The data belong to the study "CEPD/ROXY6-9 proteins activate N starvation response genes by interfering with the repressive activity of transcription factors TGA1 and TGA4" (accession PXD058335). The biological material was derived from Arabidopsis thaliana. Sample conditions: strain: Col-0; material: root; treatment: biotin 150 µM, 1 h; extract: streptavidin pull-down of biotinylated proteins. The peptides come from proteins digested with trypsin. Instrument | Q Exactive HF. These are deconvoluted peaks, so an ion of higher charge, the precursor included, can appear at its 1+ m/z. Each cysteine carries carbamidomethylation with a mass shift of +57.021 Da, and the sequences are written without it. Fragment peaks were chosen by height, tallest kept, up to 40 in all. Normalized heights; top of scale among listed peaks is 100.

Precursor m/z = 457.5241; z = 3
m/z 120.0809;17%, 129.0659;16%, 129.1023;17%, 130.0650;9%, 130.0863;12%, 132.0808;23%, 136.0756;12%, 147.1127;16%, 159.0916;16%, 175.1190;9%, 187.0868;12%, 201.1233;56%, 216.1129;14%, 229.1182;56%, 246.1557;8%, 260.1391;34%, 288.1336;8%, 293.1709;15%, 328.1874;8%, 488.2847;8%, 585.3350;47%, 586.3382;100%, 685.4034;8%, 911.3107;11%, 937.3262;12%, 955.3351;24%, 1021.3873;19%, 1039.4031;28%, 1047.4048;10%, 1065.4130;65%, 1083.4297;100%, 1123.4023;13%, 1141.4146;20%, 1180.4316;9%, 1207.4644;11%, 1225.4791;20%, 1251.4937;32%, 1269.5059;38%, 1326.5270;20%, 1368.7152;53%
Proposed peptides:
  TWAYETFGTEK with a calcium ion in place of two protons (+37.947 Da); the site is not settled: 0.40
Precursor neutral mass: 1369.550 Da
Fragment ions:
Imm-F	120.0809
y1-H2O	129.1023
y1-NH3	130.0863
Imm-Y	136.0756
y1	147.1127
Imm-W	159.0916
a2	260.1391
b2	288.1336
y9-H2O	1065.4130
y9	1083.4297
y10-H2O	1251.4937
y10	1269.5059